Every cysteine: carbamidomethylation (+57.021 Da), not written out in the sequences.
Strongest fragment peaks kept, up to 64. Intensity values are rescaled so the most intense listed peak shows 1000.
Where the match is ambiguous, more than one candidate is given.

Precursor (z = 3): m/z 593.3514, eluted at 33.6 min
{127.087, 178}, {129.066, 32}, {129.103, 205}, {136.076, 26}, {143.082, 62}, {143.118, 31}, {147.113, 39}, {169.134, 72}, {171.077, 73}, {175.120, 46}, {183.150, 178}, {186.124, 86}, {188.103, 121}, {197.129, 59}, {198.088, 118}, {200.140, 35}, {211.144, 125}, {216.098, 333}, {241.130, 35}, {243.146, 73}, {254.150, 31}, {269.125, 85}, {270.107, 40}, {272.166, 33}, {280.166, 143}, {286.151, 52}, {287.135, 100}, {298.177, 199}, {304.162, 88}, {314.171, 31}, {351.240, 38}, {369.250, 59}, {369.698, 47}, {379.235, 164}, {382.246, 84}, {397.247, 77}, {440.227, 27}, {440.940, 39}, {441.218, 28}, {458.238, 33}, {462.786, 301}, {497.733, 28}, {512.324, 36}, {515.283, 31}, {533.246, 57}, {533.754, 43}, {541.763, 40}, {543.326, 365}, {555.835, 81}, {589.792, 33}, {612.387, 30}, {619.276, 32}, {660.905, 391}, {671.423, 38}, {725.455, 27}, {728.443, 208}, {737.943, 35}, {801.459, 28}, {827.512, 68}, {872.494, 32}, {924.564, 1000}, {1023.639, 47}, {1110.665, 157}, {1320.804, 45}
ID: NTNKPISVPVGKPTLGR
Confidence in the match: near certain, 99%
Next best: none in contention
PTMs: none
Calculated monoisotopic mass: 1777.0210 Da
Error: +6.4 ppm
Cleavages seen: 10 of 16
Labelled peaks: 169.13 (internal VP-CO); 175.12 (y1); 183.15 (internal PI-CO); 186.12 (internal GK); 188.10 (a2); 197.13 (internal VP); 198.09 (b2-H2O); 211.14 (internal PI); 216.10 (b2); 243.15 (internal NK); 254.15 (internal PVG); 272.17 (y5++); 280.17 (internal PIS-H2O); 298.18 (internal PIS); 369.70 (b7-NH3++); 382.25 (internal PVGK); 397.25 (internal PISV); 440.23 (b4-H2O); 458.24 (b4); 462.79 (y9++); 512.32 (y10++); 543.33 (y5); 555.84 (y11++); 660.91 (y13++); 671.42 (y6); 728.44 (y7); 827.51 (y8); 924.56 (y9); 1023.64 (y10); 1110.67 (y11); 1320.80 (y13)

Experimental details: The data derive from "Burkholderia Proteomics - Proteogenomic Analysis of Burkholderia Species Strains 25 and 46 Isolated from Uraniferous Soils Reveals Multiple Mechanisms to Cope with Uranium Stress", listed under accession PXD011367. This sample is of Burkholderia sp. H5.7(2011) origin. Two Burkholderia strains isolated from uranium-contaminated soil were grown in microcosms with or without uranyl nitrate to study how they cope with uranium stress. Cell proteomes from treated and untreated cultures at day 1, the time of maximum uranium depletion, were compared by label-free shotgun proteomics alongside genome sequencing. Sample details: strain: SRS-46; genome: SAMN08567954; material: cells; treatment: untreated (no uranium); dose: 0 µM uranium; time: 1 day; medium: 4 M medium with 0.04% yeast extract. For digestion, trypsin was used. Source instrument: Q Exactive.